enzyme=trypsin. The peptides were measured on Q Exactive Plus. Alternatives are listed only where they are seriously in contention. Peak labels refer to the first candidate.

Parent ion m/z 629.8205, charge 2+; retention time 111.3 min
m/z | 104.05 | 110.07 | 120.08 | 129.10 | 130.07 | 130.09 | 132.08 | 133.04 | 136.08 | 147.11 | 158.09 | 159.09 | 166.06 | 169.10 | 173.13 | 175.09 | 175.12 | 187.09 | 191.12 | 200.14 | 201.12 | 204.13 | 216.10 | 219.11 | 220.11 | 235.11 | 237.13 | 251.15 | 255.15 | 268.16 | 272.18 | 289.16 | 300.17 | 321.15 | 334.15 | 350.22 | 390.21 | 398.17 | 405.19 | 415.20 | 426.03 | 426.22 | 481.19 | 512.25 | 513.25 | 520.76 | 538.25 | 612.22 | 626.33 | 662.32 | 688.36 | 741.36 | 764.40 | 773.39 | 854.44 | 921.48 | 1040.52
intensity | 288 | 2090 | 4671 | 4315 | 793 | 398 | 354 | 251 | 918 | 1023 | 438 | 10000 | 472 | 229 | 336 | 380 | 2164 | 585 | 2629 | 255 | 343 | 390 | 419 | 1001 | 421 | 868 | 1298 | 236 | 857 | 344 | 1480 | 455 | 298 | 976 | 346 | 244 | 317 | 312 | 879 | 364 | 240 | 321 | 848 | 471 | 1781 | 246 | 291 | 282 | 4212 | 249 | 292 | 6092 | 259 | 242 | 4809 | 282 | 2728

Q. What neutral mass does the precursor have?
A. 1257.626 Da; that is (m/z − 1.00728) times 2.

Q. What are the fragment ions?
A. y1 (175.12); y2 (289.16); y3 (426.22); y4 (513.25); y5 (626.33); y6 (741.36); y7 (854.44); y8 (1040.52); y8^2 (520.76); b2 (219.11); b3 (405.19); y1-NH3 (158.09); y8-NH3^2 (512.25); a2 (191.12); internal LS-CO (173.13); internal LS (201.12); internal WL-CO (272.18); internal WL (300.17); internal FW (334.15); internal WLD (415.20); imm H (110.07); imm F (120.08); imm W (159.09)

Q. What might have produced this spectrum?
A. {"AFWLDLSHNR": 0.99}

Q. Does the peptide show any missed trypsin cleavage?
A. It has none.

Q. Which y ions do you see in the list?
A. y1, y2, y3, y4, y5, y6, y7 and y8.